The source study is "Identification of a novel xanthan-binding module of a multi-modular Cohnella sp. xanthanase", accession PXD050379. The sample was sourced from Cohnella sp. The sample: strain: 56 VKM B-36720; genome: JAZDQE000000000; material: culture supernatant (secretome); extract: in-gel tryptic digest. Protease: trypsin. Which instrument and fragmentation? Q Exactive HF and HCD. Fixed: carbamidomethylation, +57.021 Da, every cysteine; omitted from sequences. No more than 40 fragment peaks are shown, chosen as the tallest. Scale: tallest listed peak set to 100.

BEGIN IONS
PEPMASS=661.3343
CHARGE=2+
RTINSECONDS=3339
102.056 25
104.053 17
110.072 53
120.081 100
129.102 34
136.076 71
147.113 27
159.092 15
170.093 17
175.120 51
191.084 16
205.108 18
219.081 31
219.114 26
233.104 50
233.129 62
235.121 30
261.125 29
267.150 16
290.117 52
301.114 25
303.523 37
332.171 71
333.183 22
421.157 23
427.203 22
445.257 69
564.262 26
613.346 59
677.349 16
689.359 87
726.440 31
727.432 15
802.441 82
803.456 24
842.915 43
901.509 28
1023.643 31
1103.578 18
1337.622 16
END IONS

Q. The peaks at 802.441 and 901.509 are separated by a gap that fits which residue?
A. The gap amounts to 99.068; the matching residue is valine (V) at residue mass 99.068.

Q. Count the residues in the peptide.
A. 13 residues long.

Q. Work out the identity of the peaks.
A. 175.120 is y1 +R, 333.183 is y3 +SA, 689.359 is y7, 802.441 is y8 +L, 901.509 is y9 +V, 1103.578 is y11 +AM, 219.081 is b2 +SM, 290.117 is b3 +A, 421.157 is b4 +M, 191.084 is a2, 104.053 is imm. M

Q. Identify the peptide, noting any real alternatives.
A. SMAMVLGAIDSAR
Confidence: 0.99

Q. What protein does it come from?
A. Gfo/Idh/MocA family oxidoreductase (KB449_20025, A0ABT6TMX5, Cohnella hashimotonis), residues 320 to 332.